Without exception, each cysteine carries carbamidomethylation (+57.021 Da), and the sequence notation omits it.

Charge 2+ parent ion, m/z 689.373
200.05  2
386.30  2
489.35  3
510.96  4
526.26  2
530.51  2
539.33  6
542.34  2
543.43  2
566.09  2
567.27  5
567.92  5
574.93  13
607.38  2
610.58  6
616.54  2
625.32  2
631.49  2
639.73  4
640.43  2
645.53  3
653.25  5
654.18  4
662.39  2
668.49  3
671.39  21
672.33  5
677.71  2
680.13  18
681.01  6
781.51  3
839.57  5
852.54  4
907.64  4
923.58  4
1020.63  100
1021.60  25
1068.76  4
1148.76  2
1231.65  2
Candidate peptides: {"SAAKPAALETQYK": 0.99}
Chemical formula: C61H100N16O20
Observed mass: 1376.731 Da
Residues the ladder does not order: S1-A2, P5-A6, T10-Q11
Ions assigned:
y9(2+)	510.96
b6	526.26
y4	539.33
y10(2+)	574.93
y11(2+)	610.58
y5	668.49
parent-H2O(2+)	680.13
y6	781.51
b9	839.57
y7	852.54
y9	1020.63
y9 13C	1021.60
b11	1068.76
y10	1148.76
b12	1231.65

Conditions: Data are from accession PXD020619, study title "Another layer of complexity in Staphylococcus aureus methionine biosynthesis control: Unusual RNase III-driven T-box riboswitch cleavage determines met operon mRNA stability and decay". The sample was obtained from Staphylococcus aureus subsp. aureus str. Newman. The study examines how a T-box riboswitch and RNase III/RNase J-mediated RNA decay control the methionine biosynthesis operon metICFE-mdh in Staphylococcus aureus. For proteomics, bacteria grown in chemically defined medium without methionine were given methionine and sampled over time, both for label-free protein quantification and for protein half-life determination by a SILAC-style heavy/light arginine and lysine medium switch. The proteins were cleaved with trypsin. Peptide fragmentation: CID. Fragment masses are of low resolution, good to about 0.5 m/z.